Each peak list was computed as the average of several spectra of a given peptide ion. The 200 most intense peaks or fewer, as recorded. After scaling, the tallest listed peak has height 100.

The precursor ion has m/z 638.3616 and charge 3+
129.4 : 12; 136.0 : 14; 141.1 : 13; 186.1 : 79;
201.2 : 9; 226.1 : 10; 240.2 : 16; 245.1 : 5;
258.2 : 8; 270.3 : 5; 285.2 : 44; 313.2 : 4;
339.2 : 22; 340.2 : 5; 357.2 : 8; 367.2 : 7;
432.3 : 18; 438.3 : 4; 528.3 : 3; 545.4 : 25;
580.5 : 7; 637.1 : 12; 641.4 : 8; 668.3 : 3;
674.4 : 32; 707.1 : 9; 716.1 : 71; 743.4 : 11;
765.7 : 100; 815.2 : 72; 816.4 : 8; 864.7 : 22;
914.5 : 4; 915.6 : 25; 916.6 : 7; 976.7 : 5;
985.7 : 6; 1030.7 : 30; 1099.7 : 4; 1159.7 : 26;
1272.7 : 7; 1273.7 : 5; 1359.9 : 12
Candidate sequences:
1. ANVVVASLEDKLEIVASR (confidence 0.99)
Mods: none
Matched intensity: 77%
Cleavages seen: 12 of 17
Stretches of unproven order: A1-N2, K11-L12, V15-R18
What each peak is:
| m/z | ion |
|---|---|
| 186.1 | b2 |
| 245.1 | y2-NH3 |
| 285.2 | b3 |
| 367.2 | b4-NH3 |
| 432.3 | y4 |
| 528.3 | y5-NH3 |
| 545.4 | y5 |
| 580.5 | y10^2+ |
| 641.4 | b7 |
| 674.4 | y6 |
| 707.1 | y13-H2O^2+ |
| 716.1 | y13^2+ |
| 765.7 | y14^2+ |
| 815.2 | y15^2+ |
| 864.7 | y16^2+ |
| 915.6 | y8 |
| 916.6 | y8 iso1 |
| 1030.7 | y9 |
| 1159.7 | y10 |
| 1272.7 | y11 |
| 1273.7 | y11 iso1 |
| 1359.9 | y12 |

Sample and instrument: The sample comes from Zea mays. For these spectra the fragmentation method was HCD. Low-resolution MS/MS; allow 0.5 m/z on fragment masses.